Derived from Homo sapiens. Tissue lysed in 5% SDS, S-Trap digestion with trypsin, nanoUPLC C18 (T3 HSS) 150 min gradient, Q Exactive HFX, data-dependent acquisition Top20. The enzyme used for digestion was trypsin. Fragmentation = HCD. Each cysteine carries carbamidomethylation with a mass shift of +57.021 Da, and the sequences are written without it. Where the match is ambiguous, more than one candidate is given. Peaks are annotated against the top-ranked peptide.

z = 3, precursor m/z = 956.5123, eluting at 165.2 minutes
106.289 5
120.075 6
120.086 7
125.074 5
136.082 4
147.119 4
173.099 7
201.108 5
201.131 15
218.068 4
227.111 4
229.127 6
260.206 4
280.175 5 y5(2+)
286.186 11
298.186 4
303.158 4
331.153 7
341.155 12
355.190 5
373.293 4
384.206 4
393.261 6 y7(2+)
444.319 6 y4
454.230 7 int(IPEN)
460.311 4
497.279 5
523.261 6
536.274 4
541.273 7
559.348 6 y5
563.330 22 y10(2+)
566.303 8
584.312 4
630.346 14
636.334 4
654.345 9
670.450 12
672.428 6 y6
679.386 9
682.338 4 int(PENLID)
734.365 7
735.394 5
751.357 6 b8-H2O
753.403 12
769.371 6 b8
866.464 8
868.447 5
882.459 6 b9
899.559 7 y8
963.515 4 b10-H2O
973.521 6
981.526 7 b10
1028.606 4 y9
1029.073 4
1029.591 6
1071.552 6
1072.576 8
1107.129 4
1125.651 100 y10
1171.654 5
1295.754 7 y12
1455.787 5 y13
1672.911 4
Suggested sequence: DIPDGATVLVGGFGLCGIPENLIDALLK
Confidence: 0.90
Mods: only the fixed ones
Formula: C129H211N31O40S
Matched intensity: 42%
Cleavages seen: 12 of 27
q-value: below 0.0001
Source protein: Succinyl-CoA:3-ketoacid coenzyme A transferase 1, mitochondrial (OXCT1, P55809)
Location: 52-79
Organism: Homo sapiens
Observed mass: 2866.515 Da
Order taken from the database: D1-V8, G11-L15, G17-I18, A25-K28